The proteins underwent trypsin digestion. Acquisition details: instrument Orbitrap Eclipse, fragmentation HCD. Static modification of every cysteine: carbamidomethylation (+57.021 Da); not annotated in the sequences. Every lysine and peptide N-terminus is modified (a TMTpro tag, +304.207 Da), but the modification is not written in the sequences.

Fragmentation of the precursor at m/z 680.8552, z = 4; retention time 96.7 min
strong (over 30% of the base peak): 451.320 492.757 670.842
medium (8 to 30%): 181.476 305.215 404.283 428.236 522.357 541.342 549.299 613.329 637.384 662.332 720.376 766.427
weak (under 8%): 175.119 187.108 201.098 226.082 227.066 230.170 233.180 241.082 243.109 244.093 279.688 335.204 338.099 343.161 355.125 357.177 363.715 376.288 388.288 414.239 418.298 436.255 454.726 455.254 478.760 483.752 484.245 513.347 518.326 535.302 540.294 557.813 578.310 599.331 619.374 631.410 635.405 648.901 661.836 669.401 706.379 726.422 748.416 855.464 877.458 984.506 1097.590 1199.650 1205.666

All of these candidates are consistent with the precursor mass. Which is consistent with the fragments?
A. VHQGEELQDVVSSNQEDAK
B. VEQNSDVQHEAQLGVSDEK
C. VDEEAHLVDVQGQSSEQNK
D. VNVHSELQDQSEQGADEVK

(A)
For the b and y ions, the match counts are 19 for A, 2 for B, 5 for C and 3 for D.

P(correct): 99%
Peak assignments:
187.108,int(VS)
243.109,int(NQ)
244.093,int(QD)
305.215,tag ion
335.204,b(3)²⁺
343.161,int(QDV)
357.177,int(LQD)
363.715,b(4)²⁺
376.288,a(1)
404.283,b(1)
428.236,b(5)²⁺
451.320,y(1)
483.752,b(6)-H2O²⁺
484.245,b(6)-NH3²⁺
492.757,b(6)²⁺
513.347,a(2)
522.357,y(2)
540.294,b(7)-H2O²⁺
541.342,b(2)
549.299,b(7)²⁺
613.329,b(8)²⁺
619.374,y(3)-H2O
637.384,y(3)
661.836,b(9)-H2O²⁺
662.332,b(9)-NH3²⁺
669.401,b(3)
670.842,b(9)²⁺
720.376,b(10)²⁺
726.422,b(4)
748.416,y(4)-H2O
766.427,y(4)
855.464,b(5)
877.458,y(5)-NH3
984.506,b(6)
1097.590,b(7)